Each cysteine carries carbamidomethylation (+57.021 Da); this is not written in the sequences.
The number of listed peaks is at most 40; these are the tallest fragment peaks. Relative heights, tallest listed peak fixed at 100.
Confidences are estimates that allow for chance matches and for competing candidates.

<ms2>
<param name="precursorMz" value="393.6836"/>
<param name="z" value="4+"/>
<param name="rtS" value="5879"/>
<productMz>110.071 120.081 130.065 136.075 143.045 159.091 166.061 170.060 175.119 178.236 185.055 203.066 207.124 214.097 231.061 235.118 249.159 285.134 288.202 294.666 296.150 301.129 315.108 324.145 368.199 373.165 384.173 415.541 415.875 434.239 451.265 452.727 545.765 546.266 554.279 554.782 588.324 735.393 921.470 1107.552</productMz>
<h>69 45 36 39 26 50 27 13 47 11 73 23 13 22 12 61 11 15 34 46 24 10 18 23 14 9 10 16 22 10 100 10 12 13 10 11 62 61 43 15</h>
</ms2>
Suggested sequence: DDPHWWFHYLR
Estimated confidence: 0.99
Share of listed intensity explained: 79% | Protein's organism: Homo sapiens | Precursor neutral mass: 1570.705 Da | Cleavage: one end was not made by the enzyme | Residues the ladder does not order: none
Peak annotations: 110.071 -> Imm-H; 120.081 -> Imm-F; 136.075 -> Imm-Y; 159.091 -> Imm-W; 175.119 -> y1; 203.066 -> a2; 207.124 -> internal PH-CO; 231.061 -> b2; 235.118 -> internal PH; 285.134 -> internal FH; 288.202 -> y2; 294.666 -> y4 2+; 296.150 -> internal HW-CO; 301.129 -> internal HY; 324.145 -> internal HW; 368.199 -> y5 2+; 373.165 -> internal WW; 415.541 -> y8 3+; 415.875 -> y8 3+ isotope; 434.239 -> y3-NH3; 451.265 -> y3; 452.727 -> y6-NH3 2+; 545.765 -> y7-NH3 2+; 546.266 -> y7-NH3 2+ isotope; 554.279 -> y7 2+; 554.782 -> y7 2+ isotope; 588.324 -> y4; 735.393 -> y5; 921.470 -> y6; 1107.552 -> y7

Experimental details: Origin (species): Homo sapiens. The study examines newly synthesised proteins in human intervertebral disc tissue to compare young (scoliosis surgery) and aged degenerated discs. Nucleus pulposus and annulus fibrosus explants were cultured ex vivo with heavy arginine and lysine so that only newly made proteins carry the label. Recorded for this sample: material: annulus fibrosus; treatment: ex vivo explant culture with heavy arginine and lysine in hypoxia (1% oxygen); time: 7 days; medium: arginine- and lysine-free alpha-MEM with 10% dialysed FBS, Arg6 and Lys4. Proteolysis was carried out with trypsin. Acquired on Orbitrap Fusion Lumos with HCD.